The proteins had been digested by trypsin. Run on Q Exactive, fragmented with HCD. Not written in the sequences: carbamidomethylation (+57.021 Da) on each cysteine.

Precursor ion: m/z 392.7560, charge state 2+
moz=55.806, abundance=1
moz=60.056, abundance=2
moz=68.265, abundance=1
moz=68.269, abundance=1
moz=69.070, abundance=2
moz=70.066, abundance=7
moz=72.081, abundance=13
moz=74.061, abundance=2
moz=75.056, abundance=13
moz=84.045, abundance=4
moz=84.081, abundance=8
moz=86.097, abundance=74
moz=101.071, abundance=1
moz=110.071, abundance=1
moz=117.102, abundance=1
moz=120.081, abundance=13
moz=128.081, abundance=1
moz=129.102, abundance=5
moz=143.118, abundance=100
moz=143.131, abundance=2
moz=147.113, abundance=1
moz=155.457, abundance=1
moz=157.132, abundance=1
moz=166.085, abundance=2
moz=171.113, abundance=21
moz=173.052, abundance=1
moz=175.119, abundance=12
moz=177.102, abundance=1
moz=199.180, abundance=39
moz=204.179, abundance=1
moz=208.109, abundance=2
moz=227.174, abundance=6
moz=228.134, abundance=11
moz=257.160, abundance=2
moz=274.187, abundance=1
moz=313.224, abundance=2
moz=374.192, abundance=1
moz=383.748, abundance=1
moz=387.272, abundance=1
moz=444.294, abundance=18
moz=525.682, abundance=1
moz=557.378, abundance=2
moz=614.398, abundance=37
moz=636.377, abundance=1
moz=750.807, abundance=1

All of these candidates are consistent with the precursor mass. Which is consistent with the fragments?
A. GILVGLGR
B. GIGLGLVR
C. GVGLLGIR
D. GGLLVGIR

Choice B, GIGLGLVR. Ion types: b and y; matched: 3 for A, 8 for B, 1 for C and 4 for D.

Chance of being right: 99%
Assignments: 72.081 [imm(V)]; 86.097 [imm(L/I)]; 143.118 [a_2]; 171.113 [b_2]; 175.119 [y_1]; 228.134 [b_3]; 257.160 [y_2-NH3]; 274.187 [y_2]; 383.748 [p-H2O^2]; 387.272 [y_3]; 444.294 [y_4]; 557.378 [y_5]; 614.398 [y_6]